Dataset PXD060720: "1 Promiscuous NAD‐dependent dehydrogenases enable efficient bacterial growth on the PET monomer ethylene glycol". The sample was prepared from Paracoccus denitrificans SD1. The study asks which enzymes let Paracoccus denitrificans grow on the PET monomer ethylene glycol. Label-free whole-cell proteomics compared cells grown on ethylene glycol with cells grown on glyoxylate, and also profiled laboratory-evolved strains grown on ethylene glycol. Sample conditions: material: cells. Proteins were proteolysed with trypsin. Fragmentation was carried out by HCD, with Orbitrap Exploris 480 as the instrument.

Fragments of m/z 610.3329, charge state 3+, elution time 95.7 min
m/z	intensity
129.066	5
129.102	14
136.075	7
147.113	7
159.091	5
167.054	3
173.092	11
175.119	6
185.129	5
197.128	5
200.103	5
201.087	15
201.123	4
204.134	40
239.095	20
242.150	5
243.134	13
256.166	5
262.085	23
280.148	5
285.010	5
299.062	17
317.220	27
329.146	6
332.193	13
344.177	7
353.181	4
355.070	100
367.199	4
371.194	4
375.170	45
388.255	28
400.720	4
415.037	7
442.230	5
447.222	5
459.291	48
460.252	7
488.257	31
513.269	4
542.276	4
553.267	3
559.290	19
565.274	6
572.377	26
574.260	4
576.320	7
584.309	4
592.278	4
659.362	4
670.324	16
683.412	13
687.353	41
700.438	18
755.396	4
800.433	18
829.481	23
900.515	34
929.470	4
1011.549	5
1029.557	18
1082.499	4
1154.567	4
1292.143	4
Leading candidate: M[Oxidation]NLIAQLEAEQIAALGK, 99%
Mods: oxidation on M1
Molecular formula: C79H137N21O26S
Theoretical neutral mass: 1827.9764 Da
Precursor mass error: +0.2 ppm
Matched intensity: 67%
Precursor neutral mass: 1827.977 Da
Assignments: 147.113 y1; 204.134 y2; 317.220 y3; 388.255 y4; 459.291 y5; 572.377 y6; 700.438 y7; 829.481 y8; 900.515 y9; 1029.557 y10; 262.085 b2; 375.170 b3; 488.257 b4; 559.290 b5; 687.353 b6; 800.433 b7; 929.470 b8; 129.102 y1-H2O; 683.412 y7-NH3; 1011.549 y10-H2O; 670.324 b6-NH3; 173.092 int(EA-CO); 185.129 int(IA); 200.103 int(AQ); 201.087 int(EA); 242.150 int(QL); 243.134 int(LE); 256.166 int(IAA); 329.146 int(AEQ); 353.181 int(QLE-H2O); 371.194 int(QLE); 442.230 int(AQLE)